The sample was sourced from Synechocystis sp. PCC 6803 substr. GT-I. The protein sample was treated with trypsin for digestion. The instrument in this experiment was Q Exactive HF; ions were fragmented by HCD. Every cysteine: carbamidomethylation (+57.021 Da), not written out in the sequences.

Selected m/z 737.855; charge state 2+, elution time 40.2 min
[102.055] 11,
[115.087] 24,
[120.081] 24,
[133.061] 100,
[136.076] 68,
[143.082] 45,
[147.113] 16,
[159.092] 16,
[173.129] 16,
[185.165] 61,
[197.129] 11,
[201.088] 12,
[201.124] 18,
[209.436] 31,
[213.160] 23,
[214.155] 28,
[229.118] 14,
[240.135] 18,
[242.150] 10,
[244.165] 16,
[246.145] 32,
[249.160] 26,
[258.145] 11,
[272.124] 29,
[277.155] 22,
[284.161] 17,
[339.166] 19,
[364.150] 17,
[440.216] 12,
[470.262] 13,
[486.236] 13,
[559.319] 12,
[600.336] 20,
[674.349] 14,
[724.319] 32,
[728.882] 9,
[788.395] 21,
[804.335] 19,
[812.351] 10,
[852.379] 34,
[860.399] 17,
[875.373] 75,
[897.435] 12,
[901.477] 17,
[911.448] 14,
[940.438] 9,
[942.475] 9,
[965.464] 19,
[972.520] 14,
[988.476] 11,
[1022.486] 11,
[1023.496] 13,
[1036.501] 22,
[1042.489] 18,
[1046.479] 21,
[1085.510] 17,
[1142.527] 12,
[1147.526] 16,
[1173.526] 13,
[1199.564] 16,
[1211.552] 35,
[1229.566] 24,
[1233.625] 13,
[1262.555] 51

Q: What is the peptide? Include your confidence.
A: AAEYMTHAPLGSLN, 0.99

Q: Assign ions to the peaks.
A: 102.055 (E immonium) | 115.087 (a2) | 133.061 (y1) | 136.076 (Y immonium) | 143.082 (b2) | 229.118 (y2-NH3) | 240.135 (LGS-H2O internal) | 246.145 (y2) | 258.145 (LGS internal) | 272.124 (b3) | 364.150 (AEY internal) | 600.336 (y6) | 804.335 (b7) | 875.373 (b8) | 1023.496 (y10-NH3) | 1085.510 (b10) | 1142.527 (b11) | 1211.552 (b12-H2O) | 1229.566 (b12)

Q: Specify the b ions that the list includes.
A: b2, b3, b7, b8, b10, b11 and b12.

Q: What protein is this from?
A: Photosystem II CP43 reaction center protein (psbC, P09193), residues 379 to 392.

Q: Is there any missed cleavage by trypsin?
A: The peptide contains none.

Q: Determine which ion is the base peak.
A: It is y1 at m/z 133.061: the last residue (N), charge 1+.